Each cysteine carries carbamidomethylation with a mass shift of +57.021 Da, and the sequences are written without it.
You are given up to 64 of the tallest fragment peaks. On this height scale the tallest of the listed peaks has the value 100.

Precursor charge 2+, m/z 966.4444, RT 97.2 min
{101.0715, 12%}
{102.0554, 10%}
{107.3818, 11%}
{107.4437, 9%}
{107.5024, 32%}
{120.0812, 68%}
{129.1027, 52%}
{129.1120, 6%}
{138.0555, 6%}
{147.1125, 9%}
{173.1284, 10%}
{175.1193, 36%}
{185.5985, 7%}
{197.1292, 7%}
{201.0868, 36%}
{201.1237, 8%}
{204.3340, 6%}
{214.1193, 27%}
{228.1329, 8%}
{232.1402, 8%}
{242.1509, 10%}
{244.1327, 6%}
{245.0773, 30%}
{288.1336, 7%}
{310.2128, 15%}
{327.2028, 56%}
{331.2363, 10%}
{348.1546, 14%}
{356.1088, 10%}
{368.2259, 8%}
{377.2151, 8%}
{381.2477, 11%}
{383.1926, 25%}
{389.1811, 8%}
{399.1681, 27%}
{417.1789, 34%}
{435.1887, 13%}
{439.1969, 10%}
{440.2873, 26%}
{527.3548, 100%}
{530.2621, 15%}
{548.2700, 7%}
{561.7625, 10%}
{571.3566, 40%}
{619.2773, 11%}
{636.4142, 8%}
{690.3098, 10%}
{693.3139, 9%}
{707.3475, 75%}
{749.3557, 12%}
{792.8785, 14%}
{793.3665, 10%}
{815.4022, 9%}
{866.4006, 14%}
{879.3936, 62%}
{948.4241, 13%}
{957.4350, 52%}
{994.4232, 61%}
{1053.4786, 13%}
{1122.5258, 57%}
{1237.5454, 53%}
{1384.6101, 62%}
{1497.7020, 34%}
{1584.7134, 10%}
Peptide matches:
* EAFSLFDKDGDGCITTR | very high
Precursor error: +0.6 ppm
Source protein: Calmodulin-like protein 3 (CALML3, P27482)
Position in protein: 15-31
Order not shown by the fragments: E1-A2, G10-D11, G12-I14
Fragment matches:
{101.0715, 12%} (none)
{102.0554, 10%} (a1)
{107.3818, 11%} (none)
{107.4437, 9%} (none)
{107.5024, 32%} (none)
{120.0812, 68%} (imm F)
{129.1027, 52%} (none)
{129.1120, 6%} (imm R)
{138.0555, 6%} (none)
{147.1125, 9%} (none)
{173.1284, 10%} (int. SL-CO)
{175.1193, 36%} (y1)
{185.5985, 7%} (none)
{197.1292, 7%} (none)
{201.0868, 36%} (b2)
{201.1237, 8%} (int. SL)
{204.3340, 6%} (none)
{214.1193, 27%} (none)
{228.1329, 8%} (none)
{232.1402, 8%} (none)
{242.1509, 10%} (none)
{244.1327, 6%} (none)
{245.0773, 30%} (none)
{288.1336, 7%} (none)
{310.2128, 15%} (none)
{327.2028, 56%} (none)
{331.2363, 10%} (none)
{348.1546, 14%} (b3)
{356.1088, 10%} (none)
{368.2259, 8%} (none)
{377.2151, 8%} (y3)
{381.2477, 11%} (none)
{383.1926, 25%} (none)
{389.1811, 8%} (none)
{399.1681, 27%} (none)
{417.1789, 34%} (b4-H2O)
{435.1887, 13%} (b4)
{439.1969, 10%} (none)
{440.2873, 26%} (none)
{527.3548, 100%} (none)
{530.2621, 15%} (b5-H2O)
{548.2700, 7%} (b5)
{561.7625, 10%} (y10++)
{571.3566, 40%} (none)
{619.2773, 11%} (y11++)
{636.4142, 8%} (none)
{690.3098, 10%} (none)
{693.3139, 9%} (none)
{707.3475, 75%} (y6)
{749.3557, 12%} (y13++)
{792.8785, 14%} (y14++)
{793.3665, 10%} (none)
{815.4022, 9%} (none)
{866.4006, 14%} (y15++)
{879.3936, 62%} (y8)
{948.4241, 13%} (none)
{957.4350, 52%} (precursor-H2O++)
{994.4232, 61%} (y9)
{1053.4786, 13%} (b9)
{1122.5258, 57%} (y10)
{1237.5454, 53%} (y11)
{1384.6101, 62%} (y12)
{1497.7020, 34%} (y13)
{1584.7134, 10%} (y14)

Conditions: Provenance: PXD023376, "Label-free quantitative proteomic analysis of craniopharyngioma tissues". The sample is from Homo sapiens. The sample: material: tumor tissue; clinical group: adamantinomatous craniopharyngioma. Peptides were generated by digestion with trypsin. The mass spectrometer used was Q Exactive Plus, with HCD as the fragmentation method.